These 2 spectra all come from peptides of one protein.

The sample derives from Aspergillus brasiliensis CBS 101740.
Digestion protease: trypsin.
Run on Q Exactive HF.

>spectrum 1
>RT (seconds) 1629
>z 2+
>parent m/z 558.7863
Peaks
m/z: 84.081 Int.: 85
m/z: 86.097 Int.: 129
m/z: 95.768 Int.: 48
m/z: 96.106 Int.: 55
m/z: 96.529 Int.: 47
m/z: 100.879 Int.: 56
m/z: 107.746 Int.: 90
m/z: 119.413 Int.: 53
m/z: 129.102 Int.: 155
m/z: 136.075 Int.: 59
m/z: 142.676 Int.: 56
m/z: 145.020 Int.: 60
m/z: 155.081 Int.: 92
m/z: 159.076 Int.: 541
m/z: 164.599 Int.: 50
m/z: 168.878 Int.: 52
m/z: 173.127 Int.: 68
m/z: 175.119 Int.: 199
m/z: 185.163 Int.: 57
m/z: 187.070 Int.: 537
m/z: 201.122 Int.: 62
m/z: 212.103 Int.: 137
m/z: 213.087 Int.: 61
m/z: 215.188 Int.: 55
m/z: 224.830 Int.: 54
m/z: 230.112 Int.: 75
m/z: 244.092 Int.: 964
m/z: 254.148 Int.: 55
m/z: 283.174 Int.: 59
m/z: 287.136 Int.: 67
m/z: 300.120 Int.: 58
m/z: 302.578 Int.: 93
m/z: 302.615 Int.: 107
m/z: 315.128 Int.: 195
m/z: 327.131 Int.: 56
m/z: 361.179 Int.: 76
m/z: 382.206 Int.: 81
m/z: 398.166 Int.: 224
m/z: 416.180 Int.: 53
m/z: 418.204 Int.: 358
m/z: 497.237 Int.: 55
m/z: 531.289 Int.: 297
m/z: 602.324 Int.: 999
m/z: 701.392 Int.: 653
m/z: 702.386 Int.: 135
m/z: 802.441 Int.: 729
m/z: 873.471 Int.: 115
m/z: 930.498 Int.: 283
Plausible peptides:
1. DAGATVAIGGER (0.99)
Matched peaks: 86.097 is imm(L/I), 159.076 is a(2), 173.127 is int(TV-CO), 175.119 is y(1), 187.070 is b(2), 201.122 is int(TV), 212.103 is int(GAT-H2O), 230.112 is int(GAT), 244.092 is b(3), 287.136 is y(2)-NH3, 315.128 is b(4), 361.179 is y(3), 398.166 is b(5)-H2O, 416.180 is b(5), 418.204 is y(4), 497.237 is b(6)-H2O, 531.289 is y(5), 602.324 is y(6), 701.392 is y(7), 802.441 is y(8), 873.471 is y(9), 930.498 is y(10)

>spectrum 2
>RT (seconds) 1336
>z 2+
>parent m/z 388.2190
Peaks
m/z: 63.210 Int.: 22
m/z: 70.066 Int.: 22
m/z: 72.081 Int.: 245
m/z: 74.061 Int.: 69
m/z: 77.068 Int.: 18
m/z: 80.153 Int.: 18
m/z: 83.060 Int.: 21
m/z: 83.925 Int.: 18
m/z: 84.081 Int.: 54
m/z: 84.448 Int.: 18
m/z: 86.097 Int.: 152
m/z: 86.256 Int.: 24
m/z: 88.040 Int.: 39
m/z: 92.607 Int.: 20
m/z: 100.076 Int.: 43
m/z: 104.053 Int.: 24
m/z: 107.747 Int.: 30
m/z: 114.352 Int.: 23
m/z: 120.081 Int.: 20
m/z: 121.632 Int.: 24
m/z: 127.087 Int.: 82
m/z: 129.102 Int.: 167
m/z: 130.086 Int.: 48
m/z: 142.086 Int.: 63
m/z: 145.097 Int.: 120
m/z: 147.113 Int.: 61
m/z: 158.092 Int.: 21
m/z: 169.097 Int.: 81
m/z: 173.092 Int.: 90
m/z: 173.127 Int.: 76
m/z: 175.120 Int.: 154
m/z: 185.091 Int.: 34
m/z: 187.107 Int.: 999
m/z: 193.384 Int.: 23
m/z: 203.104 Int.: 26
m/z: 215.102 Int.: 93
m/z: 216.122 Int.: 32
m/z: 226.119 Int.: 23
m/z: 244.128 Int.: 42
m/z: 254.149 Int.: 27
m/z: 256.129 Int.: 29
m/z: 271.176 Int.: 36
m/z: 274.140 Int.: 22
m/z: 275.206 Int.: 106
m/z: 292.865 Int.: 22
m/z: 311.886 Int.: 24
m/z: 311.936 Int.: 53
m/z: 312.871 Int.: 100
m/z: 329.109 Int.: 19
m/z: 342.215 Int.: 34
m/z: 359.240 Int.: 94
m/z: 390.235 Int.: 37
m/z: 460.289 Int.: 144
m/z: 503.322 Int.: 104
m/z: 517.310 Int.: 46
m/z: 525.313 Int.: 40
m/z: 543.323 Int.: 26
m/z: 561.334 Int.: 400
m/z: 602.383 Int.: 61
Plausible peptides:
1. DVTTAIR (0.85)
Matched peaks: 72.081 is imm(V), 74.061 is imm(T), 86.097 is imm(L/I), 88.040 is a(1), 145.097 is int(TA-CO), 158.092 is y(1)-NH3, 173.092 is int(TA), 175.120 is y(1), 185.091 is int(TT-H2O), 187.107 is a(2), 203.104 is int(TT), 215.102 is b(2), 256.129 is int(TTA-H2O), 271.176 is y(2)-NH3, 274.140 is int(TTA), 342.215 is y(3)-NH3, 359.240 is y(3), 460.289 is y(4), 543.323 is y(5)-H2O, 561.334 is y(5)

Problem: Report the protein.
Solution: Aldehyde dehydrogenase (ASPBRDRAFT_194438, A0A1L9UPC5).

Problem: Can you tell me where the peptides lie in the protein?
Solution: DAGATVAIGGER (359-370), DVTTAIR (432-438).

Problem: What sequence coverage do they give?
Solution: Together they cover 19 out of 497 residues (4%).